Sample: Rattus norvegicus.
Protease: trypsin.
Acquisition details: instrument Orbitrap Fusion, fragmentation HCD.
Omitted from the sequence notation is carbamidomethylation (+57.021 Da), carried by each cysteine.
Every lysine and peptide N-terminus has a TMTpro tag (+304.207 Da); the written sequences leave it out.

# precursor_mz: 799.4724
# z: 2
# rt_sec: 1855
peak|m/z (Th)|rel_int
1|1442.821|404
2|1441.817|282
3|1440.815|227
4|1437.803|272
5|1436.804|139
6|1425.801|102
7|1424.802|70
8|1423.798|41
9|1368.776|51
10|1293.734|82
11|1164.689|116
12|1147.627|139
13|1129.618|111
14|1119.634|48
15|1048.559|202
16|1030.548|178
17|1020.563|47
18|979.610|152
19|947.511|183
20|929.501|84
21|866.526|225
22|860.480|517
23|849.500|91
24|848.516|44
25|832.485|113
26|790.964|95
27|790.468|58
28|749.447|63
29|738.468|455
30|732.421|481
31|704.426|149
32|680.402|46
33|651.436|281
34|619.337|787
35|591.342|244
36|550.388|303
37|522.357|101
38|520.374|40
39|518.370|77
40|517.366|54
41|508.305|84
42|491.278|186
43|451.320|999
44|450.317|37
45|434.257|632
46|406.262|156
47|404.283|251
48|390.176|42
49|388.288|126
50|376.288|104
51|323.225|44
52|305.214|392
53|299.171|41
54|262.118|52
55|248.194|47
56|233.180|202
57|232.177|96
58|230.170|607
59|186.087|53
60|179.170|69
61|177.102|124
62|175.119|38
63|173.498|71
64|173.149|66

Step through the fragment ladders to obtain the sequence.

The precursor ion (m/z 799.4724, charge 2+) has a neutral mass of 1596.930 Da.

y-ion ladder, read starting at the C-terminus, from H2O plus a proton (19.018):
y1 451.320: +432.302 = K(+304.21)
y2 550.388: +99.068 = V
y3 651.436: +101.048 = T
y4 738.468: +87.032 = S
y5 866.526: +128.058 = Q
y6 979.610: +113.084 = L/I
y8 1164.689: +185.079 = a gap (could be A + N, or G + Q, in either order)
Between the last y ion and the whole peptide (MH+): 433.25 = E with the terminal +304.21

b series | from N-terminus | start H+ (1.007):
b1 434.257: +433.250 = E with the terminal +304.21
b2 491.278: +57.021 = G
b3 619.337: +128.059 = Q
b4 732.421: +113.084 = L/I
b5 860.480: +128.059 = Q
b6 947.511: +87.031 = S
b7 1048.559: +101.048 = T
b8 1147.627: +99.068 = V
Interval from the last b ion to the full peptide (MH+ less H2O): 432.30 = K(+304.21)

The matched sequence, EGQLQSTVK, has a theoretical mass of 1596.933 Da. The mass differences alone cannot distinguish L from I.

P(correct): 99%
Fragment assignments:
186.09: internal GQ
299.17: internal GQL
305.21: cleaved tag
406.26: a1
434.26: b1
451.32: y1
491.28: b2
550.39: y2
591.34: a3
619.34: b3
651.44: y3
704.43: a4
732.42: b4
738.47: y4
790.47: parent-H2O(2+)
790.96: parent-NH3(2+)
832.49: a5
848.52: y5-H2O
849.50: y5-NH3
860.48: b5
866.53: y5
929.50: b6-H2O
947.51: b6
979.61: y6
1020.56: a7
1030.55: b7-H2O
1048.56: b7
1119.63: a8
1129.62: b8-H2O
1147.63: b8
1164.69: y8